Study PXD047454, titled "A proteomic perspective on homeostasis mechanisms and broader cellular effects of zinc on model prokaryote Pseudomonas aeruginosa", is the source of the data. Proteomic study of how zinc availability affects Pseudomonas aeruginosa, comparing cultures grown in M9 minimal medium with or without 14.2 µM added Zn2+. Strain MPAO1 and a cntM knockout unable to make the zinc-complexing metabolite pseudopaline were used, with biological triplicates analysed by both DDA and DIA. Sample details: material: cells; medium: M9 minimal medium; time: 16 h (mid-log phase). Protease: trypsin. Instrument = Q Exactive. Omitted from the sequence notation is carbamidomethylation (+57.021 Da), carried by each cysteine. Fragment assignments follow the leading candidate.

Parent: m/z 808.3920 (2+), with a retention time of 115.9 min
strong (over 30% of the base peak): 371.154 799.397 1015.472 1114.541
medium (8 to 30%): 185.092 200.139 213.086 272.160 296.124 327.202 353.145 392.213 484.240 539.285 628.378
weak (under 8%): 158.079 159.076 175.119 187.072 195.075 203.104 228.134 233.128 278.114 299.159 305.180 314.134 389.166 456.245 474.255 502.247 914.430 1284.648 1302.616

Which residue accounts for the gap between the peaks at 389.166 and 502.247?
The distance between the peaks is 113.081, which fits the residue mass of leucine or isoleucine (L/I), 113.084.

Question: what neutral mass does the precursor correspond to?
1614.769 Da. Working: subtract the proton mass 1.00728 from the m/z, then multiply by 2.

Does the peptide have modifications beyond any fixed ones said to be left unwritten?
No, none to report.

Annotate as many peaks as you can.
| m/z | ion |
|---|---|
| 159.08 | int TG |
| 203.10 | a2 |
| 213.09 | b2-H2O |
| 272.16 | int TGL |
| 305.18 | y3 |
| 314.13 | b3-H2O |
| 371.15 | b4-H2O |
| 389.17 | b4 |
| 392.21 | y4 |
| 474.26 | a5 |
| 484.24 | b5-H2O |
| 502.25 | b5 |
| 539.29 | y5 |
| 799.40 | y7 |
| 1015.47 | y9 |
| 1114.54 | y10 |
| 1284.65 | y12 |

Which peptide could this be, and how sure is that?
ETTGLVTDPYFSGTK
ID confidence: very strong

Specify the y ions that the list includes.
y3, y4, y5, y7, y9, y10 and y12.

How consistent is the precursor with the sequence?
Calc. m/z 808.3961, error -5.1 ppm.

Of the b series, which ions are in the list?
b4 and b5.

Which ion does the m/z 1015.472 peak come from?
That's y9 at m/z 1015.472, in other words the last 9 residues (TDPYFSGTK), charge 1+.